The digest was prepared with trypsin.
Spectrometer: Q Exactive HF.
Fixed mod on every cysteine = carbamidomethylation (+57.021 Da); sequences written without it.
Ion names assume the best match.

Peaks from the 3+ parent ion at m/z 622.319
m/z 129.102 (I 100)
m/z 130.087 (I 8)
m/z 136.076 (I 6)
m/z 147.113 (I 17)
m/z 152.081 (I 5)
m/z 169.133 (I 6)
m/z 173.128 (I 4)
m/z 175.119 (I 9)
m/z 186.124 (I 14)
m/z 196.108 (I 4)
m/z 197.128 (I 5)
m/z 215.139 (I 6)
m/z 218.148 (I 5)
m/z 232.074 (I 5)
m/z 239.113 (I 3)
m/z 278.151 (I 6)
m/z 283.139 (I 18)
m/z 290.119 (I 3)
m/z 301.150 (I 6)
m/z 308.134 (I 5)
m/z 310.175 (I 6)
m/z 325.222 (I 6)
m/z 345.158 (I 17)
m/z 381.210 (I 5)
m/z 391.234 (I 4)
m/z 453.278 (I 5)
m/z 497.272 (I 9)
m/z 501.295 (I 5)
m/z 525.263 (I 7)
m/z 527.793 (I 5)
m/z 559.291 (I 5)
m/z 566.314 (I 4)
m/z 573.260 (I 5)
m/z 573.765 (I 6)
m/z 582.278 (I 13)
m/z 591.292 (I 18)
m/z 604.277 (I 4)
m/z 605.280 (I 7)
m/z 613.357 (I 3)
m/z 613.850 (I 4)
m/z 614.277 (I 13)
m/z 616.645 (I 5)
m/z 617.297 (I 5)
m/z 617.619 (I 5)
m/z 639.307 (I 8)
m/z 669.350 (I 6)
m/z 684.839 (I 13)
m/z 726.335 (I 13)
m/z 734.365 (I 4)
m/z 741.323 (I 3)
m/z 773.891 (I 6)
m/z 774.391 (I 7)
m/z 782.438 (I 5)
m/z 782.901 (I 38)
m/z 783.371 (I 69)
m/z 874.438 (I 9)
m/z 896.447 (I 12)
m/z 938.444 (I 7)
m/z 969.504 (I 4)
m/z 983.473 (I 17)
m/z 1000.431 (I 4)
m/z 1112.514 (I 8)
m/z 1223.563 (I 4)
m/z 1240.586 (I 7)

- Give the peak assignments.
  147.113 (y1), 218.148 (y2), 381.210 (y3), 525.263 (y5), 639.307 (y6), 726.335 (y7), 783.371 (y8), 896.447 (y9), 983.473 (y10), 1112.514 (y11), 1240.586 (y12), 684.839 (y13(2+)), 734.365 (y14(2+)), 782.901 (y15(2+)), 301.150 (b3), 497.272 (b5), 969.504 (b9), 129.102 (y1-H2O), 130.087 (y1-NH3), 1223.563 (y12-NH3), 773.891 (y15-H2O(2+)), 774.391 (y15-NH3(2+)), 283.139 (b3-H2O), 616.645 (precursor-NH3(3+)), 169.133 (int PV-CO), 186.124 (int GK), 197.128 (int PV), 325.222 (int KPV), 453.278 (int PVKQ), 669.350 (int PVKQES), 136.076 (imm. Y)

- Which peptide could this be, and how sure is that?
  DGKPVKQESLGSNGSYAK
Chance of being right: 0.99